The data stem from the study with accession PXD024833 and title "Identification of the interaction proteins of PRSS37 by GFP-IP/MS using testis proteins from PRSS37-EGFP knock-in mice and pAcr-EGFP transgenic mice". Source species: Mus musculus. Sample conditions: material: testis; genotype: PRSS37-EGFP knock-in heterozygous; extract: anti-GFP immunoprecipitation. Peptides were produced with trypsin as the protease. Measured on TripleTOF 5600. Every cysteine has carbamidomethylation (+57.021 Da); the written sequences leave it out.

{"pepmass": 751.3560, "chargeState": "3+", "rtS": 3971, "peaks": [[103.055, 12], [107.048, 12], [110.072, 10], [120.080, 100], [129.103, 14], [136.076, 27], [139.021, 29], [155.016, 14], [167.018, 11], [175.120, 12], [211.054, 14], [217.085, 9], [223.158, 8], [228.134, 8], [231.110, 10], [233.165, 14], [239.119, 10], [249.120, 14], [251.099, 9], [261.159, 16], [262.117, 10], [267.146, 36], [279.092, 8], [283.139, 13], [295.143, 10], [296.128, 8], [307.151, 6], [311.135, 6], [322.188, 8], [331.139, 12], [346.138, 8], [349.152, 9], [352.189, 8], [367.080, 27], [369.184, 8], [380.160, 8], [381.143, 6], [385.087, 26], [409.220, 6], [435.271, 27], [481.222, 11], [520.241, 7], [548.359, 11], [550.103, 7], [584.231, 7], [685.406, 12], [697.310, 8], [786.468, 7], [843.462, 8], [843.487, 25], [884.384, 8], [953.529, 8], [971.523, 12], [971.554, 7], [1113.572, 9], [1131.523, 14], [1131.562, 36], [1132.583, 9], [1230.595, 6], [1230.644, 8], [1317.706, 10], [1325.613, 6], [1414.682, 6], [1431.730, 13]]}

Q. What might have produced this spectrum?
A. {"FFTDYFNSVCQGTHILFR": "secure"}

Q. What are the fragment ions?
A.
120.080,Imm-F
267.146,a2
1131.562,y9
136.076,Imm-Y
435.271,y3
843.487,y7
261.159,LF internal
233.165,LF-CO internal
1431.730,y12
331.139,FNS-H2O internal
685.406,y5
175.120,y1
548.359,y4
262.117,FN internal
295.143,b2
110.072,Imm-H
349.152,FNS internal
217.085,TD internal
1113.572,y9-H2O
953.529,y8-H2O
322.188,y2
1230.644,y10
971.554,y8
786.468,y6
409.220,GTHI internal
1414.682,y12-NH3

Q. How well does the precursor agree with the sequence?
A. The m/z calculates to 751.3580, so the error is -2.6 ppm.

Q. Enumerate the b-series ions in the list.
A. b2.

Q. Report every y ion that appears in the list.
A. y1, y2, y3, y4, y5, y6, y7, y8, y9, y10 and y12.

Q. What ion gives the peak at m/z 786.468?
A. That's y6 at m/z 786.468, in other words the last 6 residues (THILFR), charge 1+.